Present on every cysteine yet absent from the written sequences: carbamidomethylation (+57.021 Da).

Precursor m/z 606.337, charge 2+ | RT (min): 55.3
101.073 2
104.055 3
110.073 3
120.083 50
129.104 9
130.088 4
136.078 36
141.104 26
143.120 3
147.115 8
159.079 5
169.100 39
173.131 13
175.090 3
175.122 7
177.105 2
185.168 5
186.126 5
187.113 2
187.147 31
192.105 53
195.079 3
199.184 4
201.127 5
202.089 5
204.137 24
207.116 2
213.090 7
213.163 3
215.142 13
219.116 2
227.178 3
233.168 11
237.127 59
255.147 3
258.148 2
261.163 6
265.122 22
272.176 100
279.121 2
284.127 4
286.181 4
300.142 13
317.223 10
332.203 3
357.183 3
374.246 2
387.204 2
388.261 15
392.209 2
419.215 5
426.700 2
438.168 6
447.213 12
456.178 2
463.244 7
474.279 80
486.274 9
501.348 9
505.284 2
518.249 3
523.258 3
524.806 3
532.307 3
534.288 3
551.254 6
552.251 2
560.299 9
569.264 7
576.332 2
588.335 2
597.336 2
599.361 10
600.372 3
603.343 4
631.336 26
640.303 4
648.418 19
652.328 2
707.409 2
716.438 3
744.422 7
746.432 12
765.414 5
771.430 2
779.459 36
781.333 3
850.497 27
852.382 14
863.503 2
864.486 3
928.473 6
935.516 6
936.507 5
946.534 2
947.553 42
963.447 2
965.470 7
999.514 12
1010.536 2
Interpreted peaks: 147.115 -> y1+ +K, 204.137 -> y2+ +G, 317.223 -> y3+ +I, 388.261 -> y4+ +A, 501.348 -> y5+ +I, 648.418 -> y6+ +F, 779.459 -> y7+ +M, 850.497 -> y8+ +A, 947.553 -> y9+ +P, 474.279 -> y9++, 524.806 -> y10++ +T, 265.122 -> b2+ +YT, 129.104 -> y1-H2O+, 130.088 -> y1-NH3+, 186.126 -> y2-H2O+, 237.127 -> a2+, 597.336 -> parent-H2O++, 141.104 -> int. PA-CO, 169.100 -> int. PA, 233.168 -> int. FI-CO, 261.163 -> int. FI, 279.121 -> int. MF, 300.142 -> int. PAM, 332.203 -> int. FIA, 392.209 -> int. MFI, 447.213 -> int. PAMF, 463.244 -> int. AMFI, 560.299 -> int. PAMFI, 631.336 -> int. PAMFIA, 104.055 -> M immonium, 120.083 -> F immonium, 136.078 -> Y immonium
Sequence: YTPAMFIAIGK
Confidence in the match: 99%
Mods: none
Bond coverage: 10 of 10
Species: Brochothrix thermosphacta
Probable second peptide in the scan: TLAYLM[Oxidation]NMLK (2+), giving 215.142 -> b2+, 286.181 -> b3+, 505.284 -> y4+, 652.328 -> y5+, 765.414 -> y6+, 928.473 -> y7+, 999.514 -> y8+

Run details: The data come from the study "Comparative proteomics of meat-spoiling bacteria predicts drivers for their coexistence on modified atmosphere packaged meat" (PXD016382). Experimental condition: material: bacterial cells; medium: meat simulation medium; time: exponential growth phase. Digestion: trypsin. Measured on Q Exactive HF-X (HCD).